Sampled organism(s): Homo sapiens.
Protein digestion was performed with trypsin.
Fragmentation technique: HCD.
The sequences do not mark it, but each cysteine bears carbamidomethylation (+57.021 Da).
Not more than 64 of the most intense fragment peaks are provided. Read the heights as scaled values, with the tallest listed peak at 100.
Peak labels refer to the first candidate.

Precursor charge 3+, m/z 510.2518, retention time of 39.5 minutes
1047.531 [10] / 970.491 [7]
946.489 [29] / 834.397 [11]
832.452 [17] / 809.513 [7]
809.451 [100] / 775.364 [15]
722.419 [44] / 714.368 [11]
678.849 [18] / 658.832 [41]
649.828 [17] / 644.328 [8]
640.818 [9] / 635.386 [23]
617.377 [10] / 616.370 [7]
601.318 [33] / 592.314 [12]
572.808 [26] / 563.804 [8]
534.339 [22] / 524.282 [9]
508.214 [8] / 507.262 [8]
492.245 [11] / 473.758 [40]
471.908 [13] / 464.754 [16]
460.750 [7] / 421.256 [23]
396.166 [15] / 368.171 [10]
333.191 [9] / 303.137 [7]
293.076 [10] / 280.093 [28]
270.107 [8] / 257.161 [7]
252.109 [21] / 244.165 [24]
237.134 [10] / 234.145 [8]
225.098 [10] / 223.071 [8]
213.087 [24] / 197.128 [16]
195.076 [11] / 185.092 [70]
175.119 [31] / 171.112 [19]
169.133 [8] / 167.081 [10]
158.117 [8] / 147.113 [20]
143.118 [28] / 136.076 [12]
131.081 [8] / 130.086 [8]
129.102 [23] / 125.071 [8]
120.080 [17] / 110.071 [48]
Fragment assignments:
ion	m/z
y7	809.451
a2	185.092
H immonium	110.071
y6	722.419
y12^2+	658.832
y8^2+	473.758
y11^2+	601.318
y1	175.119
y10^2+	572.808
b2	213.087
y5	635.386
y3	421.256
y4	534.339
y12-H2O^2+	649.828
F immonium	120.080
y8-H2O^2+	464.754
y13^3+	471.908
y11-H2O^2+	592.314
b2-H2O	195.076
internal HS	225.098
y5-H2O	617.377
y9^2+	524.282
internal PN(+0.98)G	270.107
y10-H2O^2+	563.804
y2-NH3	257.161
Putative peptide: DPN(+0.98)GPTHSSTLFVR - 0.99
Formula: C66H101N19O23
Monoisotopic mass: 1527.7318 Da
Share of listed intensity explained: 57%
Backbone bonds with an ion: 12 of 13
Measured neutral mass: 1527.734 Da